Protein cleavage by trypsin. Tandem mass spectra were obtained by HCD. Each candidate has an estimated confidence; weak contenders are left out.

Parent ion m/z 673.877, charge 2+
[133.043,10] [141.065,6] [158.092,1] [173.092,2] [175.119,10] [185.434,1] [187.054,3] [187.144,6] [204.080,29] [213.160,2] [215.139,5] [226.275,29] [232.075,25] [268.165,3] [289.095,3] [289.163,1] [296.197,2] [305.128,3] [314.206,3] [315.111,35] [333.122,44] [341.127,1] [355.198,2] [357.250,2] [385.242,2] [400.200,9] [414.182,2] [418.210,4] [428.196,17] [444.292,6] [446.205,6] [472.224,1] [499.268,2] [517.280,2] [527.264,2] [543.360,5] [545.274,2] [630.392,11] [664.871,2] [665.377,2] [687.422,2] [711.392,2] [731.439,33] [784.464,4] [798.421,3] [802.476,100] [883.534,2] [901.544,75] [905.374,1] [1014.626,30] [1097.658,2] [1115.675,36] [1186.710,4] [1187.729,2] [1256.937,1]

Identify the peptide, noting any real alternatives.
C[Carbamidomethyl]ATLVATSVGLVR (secure)

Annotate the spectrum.
y8 802.476
y9 901.544
b3 333.122
y11 1115.675
b3-18 315.111
y7 731.439
y10 1014.626
a2 204.080
b2 232.075
b4-18 428.196
y6 630.392
a1 133.043
y1 175.119
TL-28 internal 187.144
y4 444.292
b4 446.205
y5 543.360
TL internal 215.139
y8-18 784.464
y12 1186.710
a4 418.210
a3 305.128
TLV internal 314.206
b5 545.274
y9-18 883.534
p-18^2 13C 665.377
ATLV internal 385.242
AT internal 173.092
b5-18 527.264
LV internal 213.160
y11-18 1097.658
p-18^2 664.871
TLV-18 internal 296.197
a5 517.280
y1-17 158.092

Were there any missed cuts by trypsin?
Missed cleavages: none.

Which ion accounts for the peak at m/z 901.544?
The m/z 901.544 peak is y9, meaning the last 9 residues (VATSVGLVR), charge 1+.

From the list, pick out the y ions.
y1, y4, y5, y6, y7, y8, y9, y10, y11 and y12.